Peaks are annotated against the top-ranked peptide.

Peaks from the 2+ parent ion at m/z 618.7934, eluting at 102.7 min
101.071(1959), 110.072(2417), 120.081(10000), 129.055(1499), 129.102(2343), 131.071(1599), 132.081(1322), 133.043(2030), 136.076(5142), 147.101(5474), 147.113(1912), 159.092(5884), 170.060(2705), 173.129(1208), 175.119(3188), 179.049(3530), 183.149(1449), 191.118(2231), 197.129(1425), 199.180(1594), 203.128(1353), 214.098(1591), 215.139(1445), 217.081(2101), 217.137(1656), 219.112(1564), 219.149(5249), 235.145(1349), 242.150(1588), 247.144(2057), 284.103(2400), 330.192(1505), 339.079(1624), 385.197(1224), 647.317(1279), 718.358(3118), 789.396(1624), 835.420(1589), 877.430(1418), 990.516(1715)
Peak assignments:
| m/z | ion |
|---|---|
| 147.11 | y1 +K |
| 647.32 | y5 |
| 718.36 | y6 +A |
| 129.10 | y1-18 |
| 284.10 | b2-17 |
| 101.07 | imm. Q |
| 120.08 | imm. F |
| 159.09 | imm. W |
Putative peptide: WNAFAQAWDK [low]
Measured neutral mass: 1235.572 Da

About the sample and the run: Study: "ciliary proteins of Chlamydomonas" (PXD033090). Organism of origin: Chlamydomonas reinhardtii. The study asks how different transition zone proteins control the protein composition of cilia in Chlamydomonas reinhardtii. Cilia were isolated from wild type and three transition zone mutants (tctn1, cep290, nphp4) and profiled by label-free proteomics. The sample: strain: 21gr (CC-1690, mt+); genotype: wild type; material: cilia. The protease used was trypsin. Fragment spectra were generated by HCD and measured on Q Exactive HF.